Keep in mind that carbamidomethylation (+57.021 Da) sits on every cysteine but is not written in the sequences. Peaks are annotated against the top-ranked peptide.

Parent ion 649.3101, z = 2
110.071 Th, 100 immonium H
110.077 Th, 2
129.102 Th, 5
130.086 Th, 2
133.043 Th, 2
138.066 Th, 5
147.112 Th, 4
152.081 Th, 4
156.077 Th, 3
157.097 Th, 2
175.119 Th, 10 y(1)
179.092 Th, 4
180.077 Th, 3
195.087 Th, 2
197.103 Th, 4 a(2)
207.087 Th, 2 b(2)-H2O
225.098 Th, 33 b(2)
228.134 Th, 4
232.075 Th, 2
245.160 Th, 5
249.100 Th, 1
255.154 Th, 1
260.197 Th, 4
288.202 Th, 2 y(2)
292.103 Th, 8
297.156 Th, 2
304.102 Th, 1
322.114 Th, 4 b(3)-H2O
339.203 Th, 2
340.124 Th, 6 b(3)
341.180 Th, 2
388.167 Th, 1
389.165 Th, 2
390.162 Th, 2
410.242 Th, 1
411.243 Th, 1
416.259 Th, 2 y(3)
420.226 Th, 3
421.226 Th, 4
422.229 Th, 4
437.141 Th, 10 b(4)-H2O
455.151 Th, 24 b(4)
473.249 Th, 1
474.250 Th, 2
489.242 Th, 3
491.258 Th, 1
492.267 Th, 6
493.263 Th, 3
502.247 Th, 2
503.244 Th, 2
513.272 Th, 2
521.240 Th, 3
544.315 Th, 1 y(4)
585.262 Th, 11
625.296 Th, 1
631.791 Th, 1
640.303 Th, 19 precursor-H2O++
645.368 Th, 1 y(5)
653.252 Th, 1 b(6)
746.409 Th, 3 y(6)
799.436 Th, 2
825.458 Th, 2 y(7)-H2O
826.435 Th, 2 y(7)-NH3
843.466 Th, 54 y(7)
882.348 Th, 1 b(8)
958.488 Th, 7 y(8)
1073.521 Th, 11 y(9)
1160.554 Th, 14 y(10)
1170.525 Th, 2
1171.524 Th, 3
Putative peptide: HSDDPTTQQIR (prob. 99%)
Matched intensity: 70%; Bonds covered: 10 of 10; Source protein: Apolipoprotein B-100 (apoba, A0A1S3SQ44); Location: 589-599; Species: Salmo salar; Precursor neutral mass: 1296.606 Da; Order taken from the database: none

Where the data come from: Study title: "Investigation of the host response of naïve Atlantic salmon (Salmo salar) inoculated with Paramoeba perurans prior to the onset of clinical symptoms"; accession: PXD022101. The sample derives from Salmo salar. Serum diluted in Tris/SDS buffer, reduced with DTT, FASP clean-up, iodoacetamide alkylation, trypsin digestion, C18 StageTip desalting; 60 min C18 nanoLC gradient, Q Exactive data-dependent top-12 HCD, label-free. The sample: material: blood serum. enzyme=trypsin. Mass spectrometer Q Exactive, fragmentation HCD.